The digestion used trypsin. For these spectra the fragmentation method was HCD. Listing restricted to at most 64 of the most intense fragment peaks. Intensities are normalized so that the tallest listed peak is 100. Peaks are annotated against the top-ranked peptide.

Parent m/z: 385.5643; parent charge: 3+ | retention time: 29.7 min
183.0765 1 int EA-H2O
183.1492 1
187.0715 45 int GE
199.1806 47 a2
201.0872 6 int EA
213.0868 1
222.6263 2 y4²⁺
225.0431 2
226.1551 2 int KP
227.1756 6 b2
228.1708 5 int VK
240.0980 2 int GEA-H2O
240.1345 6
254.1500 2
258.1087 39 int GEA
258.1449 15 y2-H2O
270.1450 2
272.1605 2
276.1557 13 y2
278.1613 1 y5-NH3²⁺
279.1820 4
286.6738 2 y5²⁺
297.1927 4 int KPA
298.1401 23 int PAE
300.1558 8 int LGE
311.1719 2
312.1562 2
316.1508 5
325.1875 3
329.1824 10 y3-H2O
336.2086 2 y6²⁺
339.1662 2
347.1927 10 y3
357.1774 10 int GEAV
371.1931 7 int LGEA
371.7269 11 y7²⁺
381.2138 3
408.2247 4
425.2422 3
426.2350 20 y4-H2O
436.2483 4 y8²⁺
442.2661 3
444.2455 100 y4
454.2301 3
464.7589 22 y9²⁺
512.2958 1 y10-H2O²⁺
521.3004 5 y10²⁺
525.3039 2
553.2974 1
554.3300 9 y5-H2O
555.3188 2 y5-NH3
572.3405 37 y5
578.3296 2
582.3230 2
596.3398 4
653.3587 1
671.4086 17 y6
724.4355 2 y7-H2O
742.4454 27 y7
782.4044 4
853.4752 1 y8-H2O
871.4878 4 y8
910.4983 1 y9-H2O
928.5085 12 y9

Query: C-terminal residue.
K = lysine.

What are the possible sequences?
1. LLGEAVKPAEK - 0.99

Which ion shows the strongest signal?
m/z 444.2455: y4, the last 4 residues (PAEK), charge 1+.